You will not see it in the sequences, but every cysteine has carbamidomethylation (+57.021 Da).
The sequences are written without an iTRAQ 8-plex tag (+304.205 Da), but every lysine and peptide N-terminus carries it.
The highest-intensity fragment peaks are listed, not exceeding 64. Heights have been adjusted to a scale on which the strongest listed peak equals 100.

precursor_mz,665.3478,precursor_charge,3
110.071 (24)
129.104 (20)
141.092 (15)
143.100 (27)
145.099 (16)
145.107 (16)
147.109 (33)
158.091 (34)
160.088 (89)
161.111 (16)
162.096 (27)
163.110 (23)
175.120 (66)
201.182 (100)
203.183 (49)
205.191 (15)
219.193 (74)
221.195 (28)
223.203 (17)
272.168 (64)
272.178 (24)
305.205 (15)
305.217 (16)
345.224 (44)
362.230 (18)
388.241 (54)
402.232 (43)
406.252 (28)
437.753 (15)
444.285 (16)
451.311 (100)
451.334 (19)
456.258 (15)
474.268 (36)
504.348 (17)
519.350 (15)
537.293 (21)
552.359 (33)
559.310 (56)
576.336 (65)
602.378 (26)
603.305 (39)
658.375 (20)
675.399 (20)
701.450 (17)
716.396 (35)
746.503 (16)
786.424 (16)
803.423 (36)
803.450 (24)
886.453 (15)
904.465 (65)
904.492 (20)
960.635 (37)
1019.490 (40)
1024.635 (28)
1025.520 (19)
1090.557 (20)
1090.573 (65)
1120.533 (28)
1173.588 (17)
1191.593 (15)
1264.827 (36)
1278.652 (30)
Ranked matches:
#1 RDVQATDTSIEELGR (0.99)
Formula: C75[13C]7H140N25[15N]O31 | Mass error: -8.4 ppm | From protein: Stomatin-like protein 2, mitochondrial (Stoml2, Q99JB2) | Species: Mus musculus | Observed mass: 1993.022 Da | Order taken from the database: R1-D2, L13-G14
Identified fragments: 175.120 -> y(1), 345.224 -> y(3), 474.268 -> y(4), 603.305 -> y(5), 716.396 -> y(6), 803.423 -> y(7), 904.465 -> y(8), 1019.490 -> y(9), 1120.533 -> y(10), 1191.593 -> y(11), 576.336 -> b(2), 675.399 -> b(3), 803.450 -> b(4), 402.232 -> b(4)++, 437.753 -> b(5)++, 1090.573 -> b(7), 1278.652 -> b(9), 158.091 -> y(1)-NH3, 456.258 -> y(4)-H2O, 886.453 -> y(8)-H2O, 1173.588 -> y(11)-H2O, 559.310 -> b(2)-NH3, 658.375 -> b(3)-NH3, 786.424 -> b(4)-NH3

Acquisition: Sample origin: Mus musculus. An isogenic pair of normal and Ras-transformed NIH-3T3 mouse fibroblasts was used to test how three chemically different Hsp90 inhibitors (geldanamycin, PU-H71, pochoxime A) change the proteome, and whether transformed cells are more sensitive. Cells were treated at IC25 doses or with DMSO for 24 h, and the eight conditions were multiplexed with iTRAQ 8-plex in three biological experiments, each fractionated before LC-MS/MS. Recorded for this sample: material: cultured fibroblast cells; time: 24 h treatment; medium: DMEM with 10% fetal bovine serum; mixed in run: normal NIH-3T3 and Ras-transformed NIH-3T3 cells treated with vehicle (DMSO), geldanamycin, PU-H71 or pochoxime A. Proteins were proteolysed with trypsin. The spectra were recorded on TripleTOF 5600.